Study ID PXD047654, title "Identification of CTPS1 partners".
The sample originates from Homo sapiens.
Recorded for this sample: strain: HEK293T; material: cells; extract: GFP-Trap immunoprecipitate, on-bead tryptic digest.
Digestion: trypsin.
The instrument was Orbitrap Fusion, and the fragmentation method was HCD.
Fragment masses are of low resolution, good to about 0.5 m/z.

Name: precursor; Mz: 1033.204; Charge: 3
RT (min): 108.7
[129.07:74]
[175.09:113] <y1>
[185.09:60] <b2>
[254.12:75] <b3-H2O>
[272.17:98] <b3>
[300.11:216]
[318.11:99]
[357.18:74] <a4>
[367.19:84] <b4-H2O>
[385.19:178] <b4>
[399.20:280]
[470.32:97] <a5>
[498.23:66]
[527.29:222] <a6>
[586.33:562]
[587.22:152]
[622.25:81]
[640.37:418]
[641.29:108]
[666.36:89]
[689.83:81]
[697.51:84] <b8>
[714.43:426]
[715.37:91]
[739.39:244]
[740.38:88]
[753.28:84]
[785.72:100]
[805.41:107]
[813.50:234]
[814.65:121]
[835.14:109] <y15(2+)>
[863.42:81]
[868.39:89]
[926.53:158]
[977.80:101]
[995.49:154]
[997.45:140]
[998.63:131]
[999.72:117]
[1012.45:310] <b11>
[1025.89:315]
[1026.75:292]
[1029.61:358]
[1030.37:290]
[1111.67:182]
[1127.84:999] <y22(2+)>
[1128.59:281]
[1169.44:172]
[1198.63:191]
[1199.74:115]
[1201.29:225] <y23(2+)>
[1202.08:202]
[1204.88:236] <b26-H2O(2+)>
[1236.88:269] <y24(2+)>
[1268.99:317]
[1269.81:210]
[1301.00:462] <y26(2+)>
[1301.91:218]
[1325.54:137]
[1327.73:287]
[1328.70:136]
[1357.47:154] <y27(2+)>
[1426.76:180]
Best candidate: PSSLLGAAM[Oxidation]PASTSAAALQEALENAGRLIDR
How sure: highly likely
Modified residues: oxidation on M9
Matched intensity: 31%
Backbone bonds with an ion: 10 of 30
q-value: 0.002
Protein match: Nuclear pore complex protein Nup155 (NUP155, O75694)
Position in protein: 2-32
Species: Homo sapiens
Observed mass: 3096.590 Da